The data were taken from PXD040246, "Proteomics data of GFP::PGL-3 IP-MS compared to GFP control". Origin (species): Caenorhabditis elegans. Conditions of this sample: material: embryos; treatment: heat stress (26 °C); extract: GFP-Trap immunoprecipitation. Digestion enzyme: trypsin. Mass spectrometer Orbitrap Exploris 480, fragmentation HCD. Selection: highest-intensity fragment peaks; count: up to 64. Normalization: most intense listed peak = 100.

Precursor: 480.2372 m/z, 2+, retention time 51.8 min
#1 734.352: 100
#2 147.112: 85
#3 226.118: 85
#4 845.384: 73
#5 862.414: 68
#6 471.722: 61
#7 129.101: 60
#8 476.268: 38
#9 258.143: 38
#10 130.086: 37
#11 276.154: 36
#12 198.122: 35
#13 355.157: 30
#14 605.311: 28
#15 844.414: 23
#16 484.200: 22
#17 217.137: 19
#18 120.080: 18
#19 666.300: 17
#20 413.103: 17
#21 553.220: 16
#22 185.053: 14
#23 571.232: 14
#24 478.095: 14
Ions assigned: 147.112 [y1 +K], 276.154 [y2 +E], 476.268 [y4 +SI], 605.311 [y5 +E], 734.352 [y6 +E], 862.414 [y7 +Q], 226.118 [b2 +PQ], 355.157 [b3 +E], 484.200 [b4 +E], 571.232 [b5 +S], 129.101 [y1-H2O], 130.086 [y1-NH3], 258.143 [y2-H2O], 845.384 [y7-NH3], 553.220 [b5-H2O], 666.300 [b6-H2O], 198.122 [a2], 471.722 [prec-NH3++]
Assignment: PQEESIEK
Certainty: firm
Molecular formula: C40H66N10O17; Theoretical neutral mass: 958.4607 Da; Precursor error: -0.9 ppm; Cleavages seen: 7 of 7; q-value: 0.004; Organism: Caenorhabditis elegans; Observed mass: 958.460 Da; Cleavage: one end was not made by the enzyme